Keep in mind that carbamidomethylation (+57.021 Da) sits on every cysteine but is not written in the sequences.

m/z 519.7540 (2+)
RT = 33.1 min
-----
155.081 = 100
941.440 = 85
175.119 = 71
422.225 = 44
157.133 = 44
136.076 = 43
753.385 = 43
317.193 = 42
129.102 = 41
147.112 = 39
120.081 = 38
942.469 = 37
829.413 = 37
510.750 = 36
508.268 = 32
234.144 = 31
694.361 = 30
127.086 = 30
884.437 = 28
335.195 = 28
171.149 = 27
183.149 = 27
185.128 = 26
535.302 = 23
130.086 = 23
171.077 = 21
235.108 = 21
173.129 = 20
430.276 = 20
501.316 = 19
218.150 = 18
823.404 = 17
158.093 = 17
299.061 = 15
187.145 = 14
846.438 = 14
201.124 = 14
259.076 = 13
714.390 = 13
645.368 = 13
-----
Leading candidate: PGMSMISTSK
Posterior probability: 99%
PTMs: none
Calculated monoisotopic mass: 1037.4886 Da
Precursor mass error: +4.7 ppm
Cleavages seen: 8 of 9
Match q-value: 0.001
Protein: MLP 423 (OLEA9_A002872, A0A8S0QX97)
Measured neutral mass: 1037.493 Da
Stretches of unproven order: S4-M5
Annotation:
-----
155.081 = 100 <b2+>
941.440 = 85 <y9+>
175.119 = 71 <unassigned>
422.225 = 44 <y4+>
157.133 = 44 <unassigned>
136.076 = 43 <unassigned>
753.385 = 43 <y7+>
317.193 = 42 <unassigned>
129.102 = 41 <y1-H2O+>
147.112 = 39 <y1+>
120.081 = 38 <unassigned>
942.469 = 37 <unassigned>
829.413 = 37 <unassigned>
510.750 = 36 <precursor-H2O++>
508.268 = 32 <unassigned>
234.144 = 31 <y2+>
694.361 = 30 <unassigned>
127.086 = 30 <a2+>
884.437 = 28 <unassigned>
335.195 = 28 <y3+>
171.149 = 27 <unassigned>
183.149 = 27 <unassigned>
185.128 = 26 <unassigned>
535.302 = 23 <y5+>
130.086 = 23 <y1-NH3+>
171.077 = 21 <unassigned>
235.108 = 21 <unassigned>
173.129 = 20 <int IS-CO>
430.276 = 20 <unassigned>
501.316 = 19 <unassigned>
218.150 = 18 <unassigned>
823.404 = 17 <unassigned>
158.093 = 17 <unassigned>
299.061 = 15 <unassigned>
187.145 = 14 <unassigned>
846.438 = 14 <unassigned>
201.124 = 14 <int IS>
259.076 = 13 <unassigned>
714.390 = 13 <unassigned>
645.368 = 13 <unassigned>
-----

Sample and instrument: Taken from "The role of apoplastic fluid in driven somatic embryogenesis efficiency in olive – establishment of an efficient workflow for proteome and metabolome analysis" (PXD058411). Derived from Olea europaea subsp. europaea. The sample: strain: cultivar Galega vulgar, embryogenic line; material: conditioned culture medium (secretome). For digestion, trypsin was used. Acquisition was done on Orbitrap Exploris 240.